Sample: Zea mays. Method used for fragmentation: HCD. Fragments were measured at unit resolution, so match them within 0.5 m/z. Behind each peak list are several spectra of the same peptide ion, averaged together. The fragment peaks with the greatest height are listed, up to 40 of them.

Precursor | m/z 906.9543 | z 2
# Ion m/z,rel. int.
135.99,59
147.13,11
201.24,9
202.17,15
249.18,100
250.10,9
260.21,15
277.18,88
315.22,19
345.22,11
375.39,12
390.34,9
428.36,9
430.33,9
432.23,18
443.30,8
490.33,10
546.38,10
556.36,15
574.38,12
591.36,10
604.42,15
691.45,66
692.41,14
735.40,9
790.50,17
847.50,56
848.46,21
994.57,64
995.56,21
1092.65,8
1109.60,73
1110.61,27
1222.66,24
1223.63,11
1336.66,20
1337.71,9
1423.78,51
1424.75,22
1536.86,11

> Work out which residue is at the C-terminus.
Lysine, symbol K.

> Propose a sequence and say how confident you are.
LYISNLDFGVSNDDIK
Probability correct: 0.99

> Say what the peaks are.
imm Y: 135.99
y1: 147.13
a2: 249.18
y2: 260.21
b2: 277.18
y3: 375.39
b3: 390.34
y4: 490.33
y10-H2O(2+): 546.38
b5-NH3: 574.38
b5: 591.36
y5: 604.42
y6: 691.45
y6 isotope: 692.41
y7: 790.50
y8: 847.50
y8 isotope: 848.46
y9: 994.57
y9 isotope: 995.56
y10-NH3: 1092.65
y10: 1109.60
y10 isotope: 1110.61
y11: 1222.66
y11 isotope: 1223.63
y12: 1336.66
y12 isotope: 1337.71
y13: 1423.78
y13 isotope: 1424.75
y14: 1536.86

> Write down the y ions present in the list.
y1, y2, y3, y4, y5, y6, y7, y8, y9, y10, y11, y12, y13 and y14.

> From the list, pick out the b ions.
b2, b3 and b5.